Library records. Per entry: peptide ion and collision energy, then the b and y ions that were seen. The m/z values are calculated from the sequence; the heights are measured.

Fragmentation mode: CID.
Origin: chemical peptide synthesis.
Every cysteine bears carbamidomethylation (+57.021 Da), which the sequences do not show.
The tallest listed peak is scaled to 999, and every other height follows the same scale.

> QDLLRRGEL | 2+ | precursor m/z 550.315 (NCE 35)
357.177 10 b3
372.230 224 y6²⁺
391.735 31 b6²⁺
420.246 51 b7²⁺
428.772 999 y7²⁺
470.261 31 b4
474.267 31 y4
484.767 245 b8²⁺
839.485 20 b7

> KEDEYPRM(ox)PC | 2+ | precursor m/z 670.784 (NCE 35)
258.145 268 b2
276.101 390 y2
373.172 536 b3
420.181 49 y6²⁺
423.137 97 y3
459.719 49 b7²⁺
484.702 244 y7²⁺
502.214 317 b4
533.237 122 b8²⁺
542.215 73 y8²⁺
579.238 195 y4
581.763 219 b9²⁺
606.737 122 y9²⁺
676.291 853 y5
762.330 97 b6
839.354 999 y6
918.432 219 b7
968.396 682 y7
1065.467 390 b8
1083.423 731 y8
1162.520 49 b9
1212.466 682 y9

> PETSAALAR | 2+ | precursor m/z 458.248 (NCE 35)
175.119 20 y1
227.103 300 b2
246.156 40 y2
328.150 120 b3
359.240 60 y3
415.182 30 b4
430.277 160 y4
486.219 20 b5
501.314 120 y5
557.257 20 b6
588.346 260 y6
670.341 10 b7
689.394 999 y7
818.437 140 y8

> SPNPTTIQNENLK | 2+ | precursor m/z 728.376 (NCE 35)
260.197 20 y2
299.135 30 b3
374.240 60 y3
396.188 30 b4
429.738 10 y7²⁺
480.261 20 y8²⁺
497.235 40 b5
503.282 50 y4
530.785 30 y9²⁺
579.312 400 y10²⁺
598.283 50 b6
617.325 190 y5
636.333 639 y11²⁺
684.859 110 y12²⁺
711.367 130 b7
745.384 360 y6
839.426 50 b8
858.468 340 y7
953.469 20 b9
959.516 330 y8
1060.563 140 y9
1082.511 40 b10
1157.616 999 y10
1196.554 20 b11
1271.659 150 y11
1309.638 40 b12

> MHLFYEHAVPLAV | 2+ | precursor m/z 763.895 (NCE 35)
269.107 20 b2
382.191 30 b3
399.260 350 y4
498.329 10 y5
515.234 10 b8²⁺
529.259 10 b4
564.768 60 b9²⁺
613.295 80 b10²⁺
629.845 10 y11²⁺
669.837 280 b11²⁺
692.323 30 b5
698.375 20 y12²⁺
705.355 350 b12²⁺
821.365 10 b6
958.424 20 b7
998.531 20 y9
1029.461 40 b8
1128.530 999 b9
1145.599 40 y10
1258.683 50 y11

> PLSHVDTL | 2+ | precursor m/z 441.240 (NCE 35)
132.102 60 y1
211.144 80 b2
218.121 10 b4²⁺
233.150 260 y2
267.655 20 b5²⁺
292.656 20 y5²⁺
298.176 40 b3
325.169 390 b6²⁺
336.172 20 y6²⁺
348.177 70 y3
375.693 999 b7²⁺
392.714 20 y7²⁺
435.235 200 b4
534.303 280 b5
584.304 40 y5
649.330 410 b6
671.336 230 y6
750.378 310 b7
784.420 60 y7

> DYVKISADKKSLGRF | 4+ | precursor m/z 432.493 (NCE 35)
279.098 80 b2
341.198 20 y9³⁺
354.214 20 y6²⁺
370.208 30 y10³⁺
379.209 30 y3
407.903 30 y11³⁺
418.261 80 y7²⁺
450.254 80 b12³⁺
475.775 20 y8²⁺
483.624 999 y13³⁺
511.293 40 y9²⁺
521.295 10 b14³⁺
537.979 40 y14³⁺
554.809 70 y10²⁺
574.819 20 b10²⁺
579.325 120 y5
611.351 110 y11²⁺